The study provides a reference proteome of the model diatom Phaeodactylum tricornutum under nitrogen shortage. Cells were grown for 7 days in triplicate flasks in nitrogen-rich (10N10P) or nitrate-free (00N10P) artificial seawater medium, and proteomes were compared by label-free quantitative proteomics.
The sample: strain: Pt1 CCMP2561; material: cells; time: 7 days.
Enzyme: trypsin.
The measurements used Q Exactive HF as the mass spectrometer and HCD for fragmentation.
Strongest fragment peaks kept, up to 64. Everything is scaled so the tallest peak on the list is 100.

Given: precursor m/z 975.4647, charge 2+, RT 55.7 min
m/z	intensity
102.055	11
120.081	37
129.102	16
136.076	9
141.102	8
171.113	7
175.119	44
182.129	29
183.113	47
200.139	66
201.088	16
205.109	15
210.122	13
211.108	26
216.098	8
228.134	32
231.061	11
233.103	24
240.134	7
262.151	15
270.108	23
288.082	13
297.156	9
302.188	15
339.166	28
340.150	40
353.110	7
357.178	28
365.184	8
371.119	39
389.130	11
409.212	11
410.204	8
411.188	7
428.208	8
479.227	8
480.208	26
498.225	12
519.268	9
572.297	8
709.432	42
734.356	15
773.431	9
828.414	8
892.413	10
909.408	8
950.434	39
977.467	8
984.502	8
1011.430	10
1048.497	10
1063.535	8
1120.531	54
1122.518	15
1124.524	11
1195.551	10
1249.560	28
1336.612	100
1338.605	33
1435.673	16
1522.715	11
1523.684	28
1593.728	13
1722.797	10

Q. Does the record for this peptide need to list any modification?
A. The answer is no.

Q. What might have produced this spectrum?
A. QVEASVSEGLSESQAWSR
Est. probability: 99%
Close rivals: n/a

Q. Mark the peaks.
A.
- y1, 175.119
- y2, 262.151
- y4, 519.268
- y6, 734.356
- y8, 950.434
- y10, 1120.531
- y12, 1336.612
- y13, 1435.673
- y14, 1522.715
- y16, 1722.797
- b2, 228.134
- b3, 357.178
- b2-H2O, 210.122
- b2-NH3, 211.108
- b3-H2O, 339.166
- b3-NH3, 340.150
- b4-H2O, 410.204
- b4-NH3, 411.188
- b5-NH3, 498.225
- a2, 200.139
- GL internal, 171.113
- EA internal, 201.088
- SQ internal, 216.098
- E immonium, 102.055